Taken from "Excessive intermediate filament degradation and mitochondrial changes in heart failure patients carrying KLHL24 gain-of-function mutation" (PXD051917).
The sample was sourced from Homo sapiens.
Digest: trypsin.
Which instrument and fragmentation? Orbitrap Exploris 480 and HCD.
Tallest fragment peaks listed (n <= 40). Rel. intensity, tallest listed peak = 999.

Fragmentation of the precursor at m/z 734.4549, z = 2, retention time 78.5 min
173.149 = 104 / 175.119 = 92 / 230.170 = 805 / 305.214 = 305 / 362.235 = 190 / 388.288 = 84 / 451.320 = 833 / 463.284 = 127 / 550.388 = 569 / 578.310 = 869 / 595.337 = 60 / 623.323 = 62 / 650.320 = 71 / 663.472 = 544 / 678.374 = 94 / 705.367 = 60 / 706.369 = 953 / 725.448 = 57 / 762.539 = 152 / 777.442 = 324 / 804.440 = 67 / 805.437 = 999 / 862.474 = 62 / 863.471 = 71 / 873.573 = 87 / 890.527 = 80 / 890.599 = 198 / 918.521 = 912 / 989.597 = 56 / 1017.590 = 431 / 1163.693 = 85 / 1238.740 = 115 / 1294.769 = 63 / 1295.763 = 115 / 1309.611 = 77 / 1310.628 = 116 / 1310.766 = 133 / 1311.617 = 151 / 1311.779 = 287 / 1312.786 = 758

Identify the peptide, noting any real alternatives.
[TMTpro]-GTDQVLVK[TMTpro] [0.99]

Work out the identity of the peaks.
{"b5": 805.437, "b4": 706.369, "b6": 918.521, "b3": 578.310, "y1": 451.320, "y2": 550.388, "y3": 663.472, "b7": 1017.590, "a5": 777.442, "whole tag": 305.214, "y5": 890.599, "b1": 362.235, "y4": 762.539, "b2": 463.284, "a4": 678.374, "y5-17": 873.573, "a6": 890.527, "p-18(2+)": 725.448, "a7": 989.597}